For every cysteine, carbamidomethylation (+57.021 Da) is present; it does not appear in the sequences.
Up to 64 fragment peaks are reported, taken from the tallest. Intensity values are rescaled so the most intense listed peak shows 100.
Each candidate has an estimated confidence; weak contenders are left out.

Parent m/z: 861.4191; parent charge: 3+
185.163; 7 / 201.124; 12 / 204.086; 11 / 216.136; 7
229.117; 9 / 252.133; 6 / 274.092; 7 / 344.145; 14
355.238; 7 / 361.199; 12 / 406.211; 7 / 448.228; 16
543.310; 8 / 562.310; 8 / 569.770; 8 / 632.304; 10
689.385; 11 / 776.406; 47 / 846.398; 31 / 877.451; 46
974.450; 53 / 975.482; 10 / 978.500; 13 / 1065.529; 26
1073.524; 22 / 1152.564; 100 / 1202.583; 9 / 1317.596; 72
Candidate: GPPGPPEDVQVEDISSTTSQLSWR [99%]
Elemental formula: C111H172N30O41
Calculated monoisotopic mass: 2581.2296 Da
Mass error: +2.3 ppm
Bond coverage: 15 of 23
Protein's organism: Homo sapiens
Observed mass: 2581.235 Da
Order not fixed by the main ion series: G1-P3, G4-P5, P6-E7, D8-V9, S19-L21, W23-R24
Ion assignments: 1152.56 = y10, 1317.60 = b13, 974.45 = b10, 776.41 = y6, 877.45 = y7, 846.40 = b9, 1065.53 = y9, 1073.52 = b11, 448.23 = y3, 344.15 = int. EDV, 978.50 = y8, 361.20 = y2, 201.12 = int. IS, 632.30 = b7, 1202.58 = b12, 229.12 = int. VE, 543.31 = y4-H2O, 406.21 = b5, 252.13 = b3

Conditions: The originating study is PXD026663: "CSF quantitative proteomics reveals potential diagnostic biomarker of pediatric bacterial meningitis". In terms of species, the sample is from Homo sapiens. Label-free proteomics of cerebrospinal fluid from children with bacterial meningitis, viral meningitis and non-infected hospital controls. The aim is to find proteins that distinguish bacterial meningitis from the other groups as diagnostic biomarkers. Sample conditions: material: cerebrospinal fluid. The digestion used trypsin. The data come from Q Exactive. Processing: isotope clusters collapsed and converted to charge 1; other peaks left as measured.